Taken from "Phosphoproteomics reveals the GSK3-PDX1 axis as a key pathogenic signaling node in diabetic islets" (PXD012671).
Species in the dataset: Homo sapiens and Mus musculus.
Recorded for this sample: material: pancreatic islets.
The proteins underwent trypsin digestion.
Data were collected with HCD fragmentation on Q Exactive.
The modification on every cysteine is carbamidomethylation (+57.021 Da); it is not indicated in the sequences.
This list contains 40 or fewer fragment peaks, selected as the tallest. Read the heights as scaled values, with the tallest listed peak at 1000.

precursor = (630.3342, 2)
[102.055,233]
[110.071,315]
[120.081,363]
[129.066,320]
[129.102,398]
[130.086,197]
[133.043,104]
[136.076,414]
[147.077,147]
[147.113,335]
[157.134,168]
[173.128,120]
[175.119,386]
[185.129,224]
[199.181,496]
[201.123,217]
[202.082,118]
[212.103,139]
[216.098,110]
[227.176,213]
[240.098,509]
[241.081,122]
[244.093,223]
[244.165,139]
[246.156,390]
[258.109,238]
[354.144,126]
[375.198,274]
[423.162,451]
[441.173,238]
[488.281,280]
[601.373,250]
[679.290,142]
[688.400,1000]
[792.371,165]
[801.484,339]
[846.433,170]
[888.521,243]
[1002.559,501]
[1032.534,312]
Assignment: EQNSLSLLEAR (prob. 99%)
PTMs: none
Chemical formula: C52H90N16O20
Calculated monoisotopic mass: 1258.6517 Da
Precursor error: +1.7 ppm
Backbone bonds with an ion: 9 of 10
From protein: Arginine/serine-rich protein PNISR (PNISR, Q8TF01)
Position in protein: 462-472
Protein's organism: Homo sapiens
Precursor neutral mass: 1258.654 Da
Assignments: 102.06 (a1), 173.13 (internal SL-CO), 175.12 (y1), 199.18 (internal LL-CO), 201.12 (internal SL), 202.08 (internal NS), 227.18 (internal LL), 240.10 (b2-H2O), 241.08 (b2-NH3), 246.16 (y2), 258.11 (b2), 354.14 (b3-H2O), 375.20 (y3), 441.17 (b4-H2O), 488.28 (y4), 601.37 (y5), 688.40 (y6), 801.48 (y7), 888.52 (y8), 1002.56 (y9)